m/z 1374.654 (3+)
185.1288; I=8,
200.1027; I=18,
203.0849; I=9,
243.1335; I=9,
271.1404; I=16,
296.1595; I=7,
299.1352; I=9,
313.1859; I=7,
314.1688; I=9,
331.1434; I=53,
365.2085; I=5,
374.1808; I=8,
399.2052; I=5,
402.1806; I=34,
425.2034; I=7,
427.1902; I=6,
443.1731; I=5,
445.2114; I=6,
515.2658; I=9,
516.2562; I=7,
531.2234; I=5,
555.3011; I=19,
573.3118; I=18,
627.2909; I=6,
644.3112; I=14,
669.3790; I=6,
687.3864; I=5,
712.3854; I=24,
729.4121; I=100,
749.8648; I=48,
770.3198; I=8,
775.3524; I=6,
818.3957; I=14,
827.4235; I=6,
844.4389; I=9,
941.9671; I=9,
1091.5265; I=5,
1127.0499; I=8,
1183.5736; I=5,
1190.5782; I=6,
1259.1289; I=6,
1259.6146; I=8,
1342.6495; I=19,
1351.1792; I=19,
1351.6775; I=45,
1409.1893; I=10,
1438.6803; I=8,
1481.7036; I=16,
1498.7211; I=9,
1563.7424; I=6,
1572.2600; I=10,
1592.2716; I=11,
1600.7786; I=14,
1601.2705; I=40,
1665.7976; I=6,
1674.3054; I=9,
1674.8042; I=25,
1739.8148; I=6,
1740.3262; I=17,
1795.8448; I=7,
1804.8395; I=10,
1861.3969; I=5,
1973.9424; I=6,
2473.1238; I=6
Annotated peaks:
- int AL, 185.1288
- int AQ, 200.1027
- b2, 203.0849
- int LE, 243.1335
- int AQA, 271.1404
- int ALE-H2O, 296.1595
- int QAL, 313.1859
- int ALE, 314.1688
- b3, 331.1434
- y6^2, 365.2085
- b4, 402.1806
- int ALEM, 445.2114
- b5, 515.2658
- b6, 644.3112
- y6-NH3, 712.3854
- y6, 729.4121
- y13^2, 749.8648
- b7, 775.3524
- y14^2, 818.3957
- y7, 844.4389
- y10-H2O, 1183.5736
- y21^2, 1190.5782
- y22^2, 1259.1289
- y24-NH3^2, 1342.6495
- y24^2, 1351.1792
- y24^2 13C, 1351.6775
- y13-NH3, 1481.7036
- y13, 1498.7211
- y28-NH3^2, 1563.7424
- y28^2, 1572.2600
- y29-NH3^2, 1592.2716
- y29^2, 1600.7786
- y29^2 13C, 1601.2705
- y30-NH3^2, 1665.7976
- y30^2, 1674.3054
- y30^2 13C, 1674.8042
- y31^2, 1739.8148
- y31^2 13C, 1740.3262
- y32-NH3^2, 1795.8448
Matches: {"MAQALEMFGPTEDALHQAGIEFVHPAEEVEDGNLNRR": "90%"}
Mods: none | Chemical formula: C177H273N51O59S2 | Monoisotopic mass: 4120.9371 Da | Intensity explained: 78% | Bonds covered: 15 of 36 | Order not shown by the fragments: M1-A2, P10-D13, A14-L15, Q17-V23, P25-E30, G32-R37

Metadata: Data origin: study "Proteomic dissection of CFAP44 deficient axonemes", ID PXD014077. Species sampled: Leishmania mexicana MHOM/GT/2001/U1103. Recorded for this sample: strain: MHOM/GT/2001/U1103 Cas9 T7; material: flagellar skeletons (axonemes) of promastigotes; genotype: parental (Cas9 T7); extract: detergent- and salt-insoluble flagellar skeleton fraction. The enzyme used for digestion was trypsin. Fragmentation by HCD; spectra measured on Q Exactive.